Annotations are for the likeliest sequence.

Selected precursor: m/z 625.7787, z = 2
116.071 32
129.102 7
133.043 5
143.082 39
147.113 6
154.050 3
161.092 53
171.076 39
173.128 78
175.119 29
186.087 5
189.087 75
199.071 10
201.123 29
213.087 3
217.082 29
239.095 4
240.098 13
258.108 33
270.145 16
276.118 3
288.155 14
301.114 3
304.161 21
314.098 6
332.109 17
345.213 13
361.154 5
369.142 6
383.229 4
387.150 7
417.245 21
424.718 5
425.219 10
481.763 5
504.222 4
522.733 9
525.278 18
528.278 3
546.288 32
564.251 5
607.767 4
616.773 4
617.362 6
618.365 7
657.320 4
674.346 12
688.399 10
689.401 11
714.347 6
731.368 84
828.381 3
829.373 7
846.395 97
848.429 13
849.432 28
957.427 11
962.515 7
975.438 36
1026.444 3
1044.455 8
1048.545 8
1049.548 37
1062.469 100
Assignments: 175.119 y1 +R, 304.161 y2 +E, 417.245 y3 +L, 546.288 y4 +E, 674.346 y5 +Q, 731.368 y6 +G, 846.395 y7 +D, 975.438 y8 +E, 1062.469 y9 +S, 189.087 b2 +ST, 276.118 b3 +S, 528.278 y4-H2O, 657.320 y5-NH3, 714.347 y6-NH3, 828.381 y7-H2O, 829.373 y7-NH3, 957.427 y8-H2O, 1044.455 y9-H2O, 522.733 y9-H2O++, 171.076 b2-H2O, 258.108 b3-H2O, 387.150 b4-H2O, 161.092 a2, 616.773 prec-H2O++, 186.087 internal GQ, 199.071 internal SE-H2O, 217.082 internal SE, 301.114 internal DGQ, 314.098 internal SED-H2O, 332.109 internal SED
Possible peptides:
#1 STSEDGQELER | near certain, 99%
Modifications: none
Share of listed intensity explained: 63%
Cleavages seen: 9 of 10
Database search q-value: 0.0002
Precursor neutral mass: 1249.543 Da

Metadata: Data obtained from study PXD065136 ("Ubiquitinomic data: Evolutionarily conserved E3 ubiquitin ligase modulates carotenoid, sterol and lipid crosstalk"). Sampled organism(s): Phaffia rhodozyma. Experimental condition: strain: CBS 6938; material: cells; time: 12 h culture; extract: K-ε-GG ubiquitin remnant peptide enrichment. Enzyme: trypsin. Instrument and fragmentation method: Q Exactive HF-X, HCD.